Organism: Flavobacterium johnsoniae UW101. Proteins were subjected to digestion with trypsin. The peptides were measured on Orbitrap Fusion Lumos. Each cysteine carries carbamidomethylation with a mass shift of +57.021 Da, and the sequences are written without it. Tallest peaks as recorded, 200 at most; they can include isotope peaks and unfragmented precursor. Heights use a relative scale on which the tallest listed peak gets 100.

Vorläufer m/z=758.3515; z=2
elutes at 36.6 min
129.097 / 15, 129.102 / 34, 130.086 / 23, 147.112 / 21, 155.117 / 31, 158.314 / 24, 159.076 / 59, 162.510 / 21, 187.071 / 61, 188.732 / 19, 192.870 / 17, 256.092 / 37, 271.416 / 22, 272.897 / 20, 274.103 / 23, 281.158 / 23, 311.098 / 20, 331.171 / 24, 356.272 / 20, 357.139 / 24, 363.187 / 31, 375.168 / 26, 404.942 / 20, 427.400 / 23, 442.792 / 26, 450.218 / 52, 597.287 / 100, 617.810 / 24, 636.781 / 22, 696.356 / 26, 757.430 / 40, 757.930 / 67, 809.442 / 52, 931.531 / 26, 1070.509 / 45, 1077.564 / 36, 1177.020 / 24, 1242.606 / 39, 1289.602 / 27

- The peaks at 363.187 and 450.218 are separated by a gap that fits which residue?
  Spacing 87.031 -> serine (S), residue mass 87.032.

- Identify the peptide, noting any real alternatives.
  DASTANM[Oxidation]LVFSTDK (prob. 0.99)

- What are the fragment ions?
  - y(1)-H2O, 129.102
- y(1)-NH3, 130.086
- y(1), 147.112
- a(2), 159.076
- b(2), 187.071
- b(3)-H2O, 256.092
- b(3), 274.103
- b(4)-H2O, 357.139
- y(3), 363.187
- internal-NM[Oxidation]L, 375.168
- y(4), 450.218
- y(5), 597.287
- y(6), 696.356
- y(7), 809.442
- y(9), 1070.509
- y(11), 1242.606

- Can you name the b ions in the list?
  b2 and b3.

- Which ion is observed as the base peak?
  The ion at m/z 597.287 is y(5), corresponding to the last 5 residues (FSTDK), charge 1+.

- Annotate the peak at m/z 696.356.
  Assignment for m/z 696.356: y(6), i.e. the last 6 residues (VFSTDK), charge 1+.